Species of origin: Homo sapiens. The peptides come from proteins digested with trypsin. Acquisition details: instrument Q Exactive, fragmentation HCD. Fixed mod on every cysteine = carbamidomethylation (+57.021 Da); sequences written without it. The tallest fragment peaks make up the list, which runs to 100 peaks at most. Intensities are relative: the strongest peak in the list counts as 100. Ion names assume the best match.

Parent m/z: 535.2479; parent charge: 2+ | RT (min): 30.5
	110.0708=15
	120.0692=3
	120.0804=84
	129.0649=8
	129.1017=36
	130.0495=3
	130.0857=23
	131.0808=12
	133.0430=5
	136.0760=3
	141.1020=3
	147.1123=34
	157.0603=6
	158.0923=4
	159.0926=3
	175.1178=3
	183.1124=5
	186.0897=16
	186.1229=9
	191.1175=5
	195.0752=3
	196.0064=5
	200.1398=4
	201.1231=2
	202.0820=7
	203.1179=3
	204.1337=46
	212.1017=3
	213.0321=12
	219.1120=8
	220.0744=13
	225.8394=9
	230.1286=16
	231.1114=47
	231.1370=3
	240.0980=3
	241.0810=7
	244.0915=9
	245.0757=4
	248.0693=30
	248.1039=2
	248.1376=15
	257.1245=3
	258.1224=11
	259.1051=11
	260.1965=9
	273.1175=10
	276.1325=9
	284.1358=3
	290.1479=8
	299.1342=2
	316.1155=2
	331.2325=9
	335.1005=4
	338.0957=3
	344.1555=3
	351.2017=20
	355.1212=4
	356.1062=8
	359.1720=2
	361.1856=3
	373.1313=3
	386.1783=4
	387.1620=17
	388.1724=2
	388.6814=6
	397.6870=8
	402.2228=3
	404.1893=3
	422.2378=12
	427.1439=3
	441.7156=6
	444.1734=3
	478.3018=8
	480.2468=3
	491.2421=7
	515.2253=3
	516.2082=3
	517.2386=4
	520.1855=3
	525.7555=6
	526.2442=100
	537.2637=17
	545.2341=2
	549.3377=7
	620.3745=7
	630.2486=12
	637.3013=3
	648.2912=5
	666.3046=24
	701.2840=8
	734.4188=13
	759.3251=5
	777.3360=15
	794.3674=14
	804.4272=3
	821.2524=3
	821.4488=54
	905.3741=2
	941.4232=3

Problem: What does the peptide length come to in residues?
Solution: A total of 9 residues.

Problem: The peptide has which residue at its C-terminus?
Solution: K, that is, lysine.

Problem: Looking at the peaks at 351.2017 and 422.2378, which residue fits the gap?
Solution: Here the gap is 71.0361, a match for alanine (A) with its residue mass of 71.0371.

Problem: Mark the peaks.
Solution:
- y1 +K, 147.1123
- y2 +G, 204.1337
- y3 +F, 351.2017
- y4 +A, 422.2378
- y5 +D, 537.2637
- y6 +E, 666.3046
- y7 +Q, 794.3674
- y7^2, 397.6870
- y8 +F, 941.4232
- b2 +QF, 276.1325
- b3 +Q, 404.1893
- y1-H2O, 129.1017
- y1-NH3, 130.0857
- y2-H2O, 186.1229
- y6-H2O, 648.2912
- y7-NH3, 777.3360
- y7-H2O^2, 388.6814
- b2-H2O, 258.1224
- b2-NH3, 259.1051
- b3-H2O, 386.1783
- b3-NH3, 387.1620
- b4-H2O, 515.2253
- b4-NH3, 516.2082
- b5-H2O, 630.2486
- b6-H2O, 701.2840
- b8-H2O, 905.3741
- a2, 248.1376
- p-H2O^2, 526.2442
- internal-AF-CO, 191.1175
- internal-AF, 219.1120
- internal-ED, 245.0757
- internal-QED-H2O, 355.1212
- internal-QED, 373.1313
- internal-QEDA, 444.1734
- immonium F, 120.0804

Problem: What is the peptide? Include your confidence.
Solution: QFQEDAFGK (confidence 0.99)

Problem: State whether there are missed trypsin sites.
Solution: It has none.

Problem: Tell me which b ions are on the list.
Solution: b2 and b3.

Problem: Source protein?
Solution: SWI/SNF complex subunit SMARCC1 (SMARCC1, Q92922), residues 86 to 94.